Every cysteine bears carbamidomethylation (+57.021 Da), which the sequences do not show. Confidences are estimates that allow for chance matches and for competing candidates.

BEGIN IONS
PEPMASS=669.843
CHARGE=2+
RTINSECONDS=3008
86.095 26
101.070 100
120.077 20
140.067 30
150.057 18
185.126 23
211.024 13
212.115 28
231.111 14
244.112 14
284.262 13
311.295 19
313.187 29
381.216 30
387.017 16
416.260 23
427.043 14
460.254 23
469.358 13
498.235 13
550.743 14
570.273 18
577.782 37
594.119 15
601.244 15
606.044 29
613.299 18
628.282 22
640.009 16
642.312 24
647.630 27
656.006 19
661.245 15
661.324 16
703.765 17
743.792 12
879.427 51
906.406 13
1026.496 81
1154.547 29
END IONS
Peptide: LAQFGNEYIQR
Reliability: almost certain, 99%
Mods: none
Calculated mass: 1337.6728 Da
Matched intensity: 47%
Bonds covered: 5 of 10
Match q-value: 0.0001
From protein: Methionine--tRNA ligase (metG, I3R2P1)
Position in protein: 451-461
Precursor neutral mass: 1337.671 Da
Fragment annotation: 86.095 imm(L/I), 101.070 imm(Q), 185.126 b2, 313.187 b3, 416.260 y3, 460.254 b4, 577.782 y9 2+, 613.299 y10 2+, 661.324 parent-NH3 2+, 879.427 y7, 1026.496 y8, 1154.547 y9

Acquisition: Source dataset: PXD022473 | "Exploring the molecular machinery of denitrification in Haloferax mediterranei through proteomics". The sample comes from Haloferax mediterranei ATCC 33500. Proteolysis was carried out with trypsin. Acquired with CID fragmentation.